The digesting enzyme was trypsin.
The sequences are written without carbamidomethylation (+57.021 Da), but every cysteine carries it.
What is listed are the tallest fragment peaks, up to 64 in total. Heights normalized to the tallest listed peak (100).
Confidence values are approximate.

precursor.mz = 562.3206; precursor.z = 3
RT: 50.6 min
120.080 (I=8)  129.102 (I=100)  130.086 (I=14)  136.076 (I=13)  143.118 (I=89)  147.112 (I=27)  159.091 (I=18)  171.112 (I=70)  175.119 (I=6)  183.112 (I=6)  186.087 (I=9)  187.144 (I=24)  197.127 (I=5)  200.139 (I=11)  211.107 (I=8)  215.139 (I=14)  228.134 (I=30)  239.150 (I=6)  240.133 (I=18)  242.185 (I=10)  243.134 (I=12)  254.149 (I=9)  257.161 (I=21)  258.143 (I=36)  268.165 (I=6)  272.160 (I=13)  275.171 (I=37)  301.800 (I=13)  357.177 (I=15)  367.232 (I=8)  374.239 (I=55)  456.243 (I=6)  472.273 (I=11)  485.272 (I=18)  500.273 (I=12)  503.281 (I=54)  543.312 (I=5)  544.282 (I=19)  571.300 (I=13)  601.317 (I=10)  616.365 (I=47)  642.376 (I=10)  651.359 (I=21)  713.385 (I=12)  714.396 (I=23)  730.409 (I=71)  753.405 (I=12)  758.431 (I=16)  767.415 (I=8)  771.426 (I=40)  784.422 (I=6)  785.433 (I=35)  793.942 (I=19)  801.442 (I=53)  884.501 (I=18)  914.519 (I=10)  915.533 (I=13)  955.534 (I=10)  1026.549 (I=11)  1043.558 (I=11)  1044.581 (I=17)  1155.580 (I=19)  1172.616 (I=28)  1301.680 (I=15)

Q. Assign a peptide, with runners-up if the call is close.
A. VATLKEELANLEVQK (prob. 99%)

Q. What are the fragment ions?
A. 147.112: y1; 275.171: y2; 374.239: y3; 503.281: y4; 616.365: y5; 730.409: y6; 801.442: y7; 914.519: y8; 1043.558: y9; 1172.616: y10; 171.112: b2; 272.160: b3; 642.376: b6; 771.426: b7; 884.501: b8; 955.534: b9; 129.102: y1-H2O; 130.086: y1-NH3; 257.161: y2-H2O; 258.143: y2-NH3; 485.272: y4-H2O; 713.385: y6-NH3; 784.422: y7-NH3; 1026.549: y9-NH3; 1155.580: y10-NH3; 254.149: b3-H2O; 367.232: b4-H2O; 753.405: b7-H2O; 143.118: a2; 186.087: AN internal; 187.144: TL-CO internal; 197.127: TL-H2O internal; 200.139: NL-CO internal; 215.139: TL internal; 228.134: NL internal; 242.185: LK internal; 243.134: EL internal; 357.177: NLE internal; 456.243: NLEV internal; 472.273: TLKE internal; 500.273: LKEE internal